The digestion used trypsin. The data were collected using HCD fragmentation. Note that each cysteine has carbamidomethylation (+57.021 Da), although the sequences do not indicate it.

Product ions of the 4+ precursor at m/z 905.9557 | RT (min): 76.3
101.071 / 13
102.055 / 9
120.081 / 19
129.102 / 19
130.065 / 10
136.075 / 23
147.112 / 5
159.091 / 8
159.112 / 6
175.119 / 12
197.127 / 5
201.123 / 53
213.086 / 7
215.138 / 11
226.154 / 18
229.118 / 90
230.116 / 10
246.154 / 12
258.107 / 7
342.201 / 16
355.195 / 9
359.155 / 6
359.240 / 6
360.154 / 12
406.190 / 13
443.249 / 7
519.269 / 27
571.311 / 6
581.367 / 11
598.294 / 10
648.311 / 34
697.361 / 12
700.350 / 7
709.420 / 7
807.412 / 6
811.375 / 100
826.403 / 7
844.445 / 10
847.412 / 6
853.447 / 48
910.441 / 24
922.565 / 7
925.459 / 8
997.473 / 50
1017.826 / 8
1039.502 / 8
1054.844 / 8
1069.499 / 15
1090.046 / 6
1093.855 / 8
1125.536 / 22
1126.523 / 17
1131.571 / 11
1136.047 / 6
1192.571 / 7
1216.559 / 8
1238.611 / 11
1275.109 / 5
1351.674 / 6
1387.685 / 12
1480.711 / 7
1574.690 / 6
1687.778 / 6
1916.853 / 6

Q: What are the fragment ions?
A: 175.119 [y1 +R]; 246.154 [y2 +A]; 359.240 [y3 +I]; 519.269 [y4 +C]; 648.311 [y5 +E]; 811.375 [y6 +Y]; 406.190 [y6 2+]; 910.441 [y7 +V]; 997.473 [y8 +S]; 1125.536 [y9 +Q]; 1238.611 [y10 +L]; 853.447 [y14 2+]; 1039.502 [y17 2+ +EQD]; 807.412 [y20 3+ +GWV]; 1275.109 [y21 2+ +E]; 1387.685 [y23 2+ +PK]; 925.459 [y23 3+]; 1093.855 [y27 3+]; 1131.571 [y28 3+ +L]; 229.118 [b2 +VE]; 342.201 [b3 +L]; 443.249 [b4 +T]; 571.311 [b5 +Q]; 700.350 [b6 +E]; 847.412 [b7 +F]; 844.445 [y14-H2O 2+]; 201.123 [a2]; 197.127 [internal LT-H2O]; 213.086 [internal DP]; 215.138 [internal LT]; 226.154 [internal PK]; 258.107 [internal QE]; 355.195 [internal PKE]; 359.155 [internal TQE]; 581.367 [internal PKEIL]; 598.294 [internal PKEGW]; 697.361 [internal PKEGWV]; 709.420 [internal PKEILQ]; 101.071 [Imm-Q]; 102.055 [Imm-E]; 120.081 [Imm-F]; 136.075 [Imm-Y]; 159.091 [Imm-W]

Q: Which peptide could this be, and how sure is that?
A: VELTQEFPKEGWVEQDPKEILQSVYECIAR
ID confidence: near certain
Alternatives: none found

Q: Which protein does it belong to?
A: Glycerol kinase 2 (GK2, Q14410), residues 41 to 70.

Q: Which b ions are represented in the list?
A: b2, b3, b4, b5, b6 and b7.

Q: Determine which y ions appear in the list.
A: y1, y2, y3, y4, y5, y6, y7, y8, y9, y10, y14, y17, y20, y21, y23, y27 and y28.

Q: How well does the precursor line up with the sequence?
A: The theoretical m/z is 905.9540, which gives an error of +1.9 ppm.